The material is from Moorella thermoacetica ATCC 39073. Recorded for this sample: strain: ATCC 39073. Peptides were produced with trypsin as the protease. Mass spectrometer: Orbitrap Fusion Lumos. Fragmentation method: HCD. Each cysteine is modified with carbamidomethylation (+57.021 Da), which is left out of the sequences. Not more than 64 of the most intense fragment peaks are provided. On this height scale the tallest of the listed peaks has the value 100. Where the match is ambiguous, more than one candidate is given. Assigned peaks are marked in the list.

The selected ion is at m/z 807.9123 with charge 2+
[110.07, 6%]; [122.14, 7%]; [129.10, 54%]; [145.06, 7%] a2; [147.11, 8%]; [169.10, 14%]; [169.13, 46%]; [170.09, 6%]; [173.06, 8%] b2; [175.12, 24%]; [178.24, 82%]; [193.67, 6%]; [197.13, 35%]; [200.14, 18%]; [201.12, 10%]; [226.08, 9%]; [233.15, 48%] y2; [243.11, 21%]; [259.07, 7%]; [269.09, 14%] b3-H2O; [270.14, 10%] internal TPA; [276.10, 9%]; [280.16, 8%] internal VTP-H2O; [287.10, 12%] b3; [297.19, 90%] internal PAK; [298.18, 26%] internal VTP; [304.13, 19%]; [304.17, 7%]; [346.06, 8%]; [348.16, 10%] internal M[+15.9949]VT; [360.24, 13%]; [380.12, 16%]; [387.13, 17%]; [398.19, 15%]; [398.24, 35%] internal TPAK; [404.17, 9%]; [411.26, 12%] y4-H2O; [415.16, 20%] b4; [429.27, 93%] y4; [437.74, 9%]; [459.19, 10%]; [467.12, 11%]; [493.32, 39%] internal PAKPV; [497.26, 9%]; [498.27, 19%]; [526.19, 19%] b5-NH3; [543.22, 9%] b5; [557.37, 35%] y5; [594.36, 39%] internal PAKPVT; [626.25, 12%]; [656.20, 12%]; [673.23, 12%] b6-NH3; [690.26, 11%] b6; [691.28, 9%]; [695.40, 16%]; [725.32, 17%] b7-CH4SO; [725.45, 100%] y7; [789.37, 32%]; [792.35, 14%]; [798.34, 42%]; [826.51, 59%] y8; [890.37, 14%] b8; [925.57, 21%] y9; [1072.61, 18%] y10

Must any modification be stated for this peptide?
The answer is yes: oxidation on M6.

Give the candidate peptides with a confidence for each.
GDNQQM[+15.9949]VTPAKPVTL (secure)

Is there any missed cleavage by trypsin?
Missed sites: 0.